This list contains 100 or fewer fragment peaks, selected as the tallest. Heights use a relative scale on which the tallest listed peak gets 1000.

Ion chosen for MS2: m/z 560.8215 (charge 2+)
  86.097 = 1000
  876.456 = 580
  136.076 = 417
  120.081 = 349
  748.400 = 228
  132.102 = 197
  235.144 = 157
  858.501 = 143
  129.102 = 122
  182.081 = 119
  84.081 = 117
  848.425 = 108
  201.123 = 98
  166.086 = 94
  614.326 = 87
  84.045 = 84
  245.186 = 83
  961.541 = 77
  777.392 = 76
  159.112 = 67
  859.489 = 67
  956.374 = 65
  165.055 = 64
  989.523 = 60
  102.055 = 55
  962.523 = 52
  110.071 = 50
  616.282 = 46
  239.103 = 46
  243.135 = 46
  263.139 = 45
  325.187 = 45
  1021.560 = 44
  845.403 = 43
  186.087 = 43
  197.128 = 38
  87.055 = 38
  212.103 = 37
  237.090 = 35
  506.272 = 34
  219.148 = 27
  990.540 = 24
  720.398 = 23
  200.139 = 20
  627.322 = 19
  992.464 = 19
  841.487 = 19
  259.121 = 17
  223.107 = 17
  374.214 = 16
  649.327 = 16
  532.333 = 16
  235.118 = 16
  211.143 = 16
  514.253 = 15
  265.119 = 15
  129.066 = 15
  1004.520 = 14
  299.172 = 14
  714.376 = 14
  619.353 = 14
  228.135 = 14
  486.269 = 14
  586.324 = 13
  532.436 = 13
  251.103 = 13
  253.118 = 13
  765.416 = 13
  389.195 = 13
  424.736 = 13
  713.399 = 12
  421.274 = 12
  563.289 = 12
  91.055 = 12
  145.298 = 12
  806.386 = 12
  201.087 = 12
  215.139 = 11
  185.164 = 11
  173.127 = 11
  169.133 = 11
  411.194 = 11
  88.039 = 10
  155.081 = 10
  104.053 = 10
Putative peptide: VYSRIEQLL (confidence 99%)
Modified residues: none
Elemental formula: C51H85N13O15
Calculated monoisotopic mass: 1119.6288 Da
Error: -0.3 ppm
Intensity explained: 55%
Cleavages seen: 7 of 8
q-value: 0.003
Species: Homo sapiens
Precursor neutral mass: 1119.628 Da
Order not shown by the fragments: S3-R4
Ion assignments: {"84.045": "E-H2O immonium", "86.097": "L/I immonium", "102.055": "E immonium", "132.102": "y1", "136.076": "Y immonium", "215.139": "IE-CO internal", "223.107": "YS-CO internal", "235.144": "a2", "243.135": "IE internal", "245.186": "y2", "251.103": "YS internal", "263.139": "b2", "486.269": "b8-H2O^2", "506.272": "b4", "619.353": "b5", "720.398": "a6", "748.400": "b6", "841.487": "y7-NH3", "858.501": "y7", "876.456": "b7", "1021.560": "y8"}

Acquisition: The origin of the sample is Homo sapiens. Recorded for this sample: extract: MHC class I immunoprecipitated peptides. Proteolytic digestion was not part of the sample preparation. The mass spectrometer used for acquisition was orbitrap.